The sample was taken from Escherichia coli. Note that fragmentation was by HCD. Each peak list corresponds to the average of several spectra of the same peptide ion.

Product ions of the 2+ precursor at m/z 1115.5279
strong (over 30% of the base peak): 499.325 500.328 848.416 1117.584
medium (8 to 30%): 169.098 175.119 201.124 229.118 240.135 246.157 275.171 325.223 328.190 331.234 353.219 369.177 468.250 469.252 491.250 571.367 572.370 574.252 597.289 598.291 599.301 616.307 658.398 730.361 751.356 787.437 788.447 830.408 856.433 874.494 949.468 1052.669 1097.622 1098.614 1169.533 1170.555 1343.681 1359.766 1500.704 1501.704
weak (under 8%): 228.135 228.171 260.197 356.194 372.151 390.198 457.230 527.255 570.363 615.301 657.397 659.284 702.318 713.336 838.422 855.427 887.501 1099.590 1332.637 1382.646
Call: VKAQGN[Deamidated]MPAYGYTPPYTDGAK - 0.99
Chemical formula: C100H148N24O32S; Calculated monoisotopic mass: 2229.0412 Da; Bond coverage: 12 of 20; Organism: Escherichia coli; Order taken from the database: V1-K2, A3-N6, G11-Y12, P15-Y16, G19-K21
Interpreted peaks:
275.171 y(3) +GAK
390.198 y(4) +D
491.250 y(5) +T
751.356 y(7) +PY
848.416 y(8) +P
949.468 y(9) +T
1169.533 y(11) +GY
1332.637 y(12) +Y
702.318 y(13)^2+ +A
1500.704 y(14) +P
228.171 b(2) +VK
599.301 b(6)
730.361 b(7) +M
1382.646 b(13)
201.124 y(2)-NH3
830.408 y(8)-H2O
713.336 b(7)-NH3
372.151 internal-AQGN[Deamidated]
574.252 internal-PPYTD
1170.555 y(11) isotope
1501.704 y(14) isotope